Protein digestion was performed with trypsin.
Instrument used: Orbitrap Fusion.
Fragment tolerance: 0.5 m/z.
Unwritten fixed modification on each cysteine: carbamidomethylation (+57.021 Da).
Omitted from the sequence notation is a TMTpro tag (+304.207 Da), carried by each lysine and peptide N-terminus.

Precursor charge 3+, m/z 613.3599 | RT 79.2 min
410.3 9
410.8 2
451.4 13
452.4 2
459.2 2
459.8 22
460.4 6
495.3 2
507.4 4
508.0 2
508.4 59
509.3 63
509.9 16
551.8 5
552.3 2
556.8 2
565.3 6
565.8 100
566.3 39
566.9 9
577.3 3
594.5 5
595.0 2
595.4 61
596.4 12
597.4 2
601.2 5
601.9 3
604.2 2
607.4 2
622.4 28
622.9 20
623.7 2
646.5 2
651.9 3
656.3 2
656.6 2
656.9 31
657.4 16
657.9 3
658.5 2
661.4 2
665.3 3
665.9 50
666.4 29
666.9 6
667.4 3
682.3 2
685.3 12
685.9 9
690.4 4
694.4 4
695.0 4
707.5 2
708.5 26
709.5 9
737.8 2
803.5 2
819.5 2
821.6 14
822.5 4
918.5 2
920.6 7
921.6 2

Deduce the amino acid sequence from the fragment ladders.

The precursor, m/z 613.3599 with charge state 3+, has neutral mass 1837.058 Da.

y ions, from the C-terminus, starting at water plus a proton (19.018):
y1 451.4: +432.4 = K(+304.21)
y2 508.4: +57.0 = G
y3 595.4: +87.0 = S
y4 708.5: +113.1 = L/I
y5 821.6: +113.1 = L/I
y6 920.6: +99.0 = V
From the last y ion up to MH+: 917.5 = an unread stretch

The b series goes from the N-terminus, and its starting value is a proton (1.007):
b ion 682.3: +681.3 = an unread stretch
b ion 819.5: +137.2 = H
b ion 918.5: +99.0 = V

Putting the steps together: {681.3}HVVLLSGK. This is not a full sequence. Each L may be isoleucine.

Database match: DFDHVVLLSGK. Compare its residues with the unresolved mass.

681.3 = (tmtpro)-DFD (calculated 681.329)
Whole peptide: calculated 1837.059 Da, measured 1837.058.

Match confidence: high, 99%
What each peak is:
b4^2+: 410.3
y1: 451.4
y1 M+1: 452.4
b5^2+: 459.8
y2: 508.4
b6^2+: 509.3
b7^2+: 565.8
y3: 595.4
y3 M+1: 596.4
b8^2+: 622.4
b9-18^2+: 656.9
b9^2+: 665.9
b3: 682.3
b10-18^2+: 685.3
b10^2+: 694.4
y4: 708.5
y4 M+1: 709.5
y5-18: 803.5
b4: 819.5
y5: 821.6
y5 M+1: 822.5
b5: 918.5
y6: 920.6
y6 M+1: 921.6